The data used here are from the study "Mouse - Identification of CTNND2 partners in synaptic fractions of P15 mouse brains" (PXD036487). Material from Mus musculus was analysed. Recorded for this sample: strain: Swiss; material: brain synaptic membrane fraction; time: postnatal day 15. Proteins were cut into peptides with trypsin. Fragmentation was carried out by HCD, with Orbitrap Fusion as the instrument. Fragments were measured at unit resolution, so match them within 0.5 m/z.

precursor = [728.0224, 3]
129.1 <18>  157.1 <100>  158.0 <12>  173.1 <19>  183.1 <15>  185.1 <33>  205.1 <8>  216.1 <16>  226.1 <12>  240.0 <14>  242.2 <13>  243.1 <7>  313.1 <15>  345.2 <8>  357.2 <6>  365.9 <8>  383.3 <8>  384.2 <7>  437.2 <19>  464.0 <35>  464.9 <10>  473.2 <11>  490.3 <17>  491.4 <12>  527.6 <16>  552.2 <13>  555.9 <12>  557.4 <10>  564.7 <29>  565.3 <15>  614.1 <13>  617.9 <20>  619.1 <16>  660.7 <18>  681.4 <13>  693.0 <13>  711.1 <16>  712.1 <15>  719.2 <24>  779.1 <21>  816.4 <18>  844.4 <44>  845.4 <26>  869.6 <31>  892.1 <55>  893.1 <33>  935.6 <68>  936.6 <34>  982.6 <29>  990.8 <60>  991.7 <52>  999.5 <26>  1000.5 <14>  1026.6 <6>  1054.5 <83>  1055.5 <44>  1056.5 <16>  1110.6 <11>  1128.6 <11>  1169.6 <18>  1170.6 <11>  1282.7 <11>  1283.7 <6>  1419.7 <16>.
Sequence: ALQSPEHHIDPIYEDRVY (high, 99%)
Calculated monoisotopic mass: 2181.0491 Da; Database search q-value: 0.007; Source protein: Catenin delta-2 (Ctnnd2, O35927); Location: 409-426; Species: Mus musculus; Order not shown by the fragments: A1-L2, P5-E6, P11-I12, R16-Y18
Fragment ions: {"157.1": "a2", "185.1": "b2", "313.1": "b3", "383.3": "b4-NH3", "437.2": "y3", "552.2": "y4", "555.9": "b10-H2O++", "564.7": "b10++", "660.7": "b12-H2O++ or y16-H2O+++", "681.4": "y5", "779.1": "y12++", "844.4": "y6", "845.4": "y6 isotope", "892.1": "y14++", "935.6": "y15++", "999.5": "y16++", "1054.5": "y8", "1055.5": "y8 isotope", "1110.6": "b10-H2O", "1128.6": "b10", "1169.6": "y9", "1170.6": "y9 isotope", "1282.7": "y10", "1283.7": "y10 isotope", "1419.7": "y11"}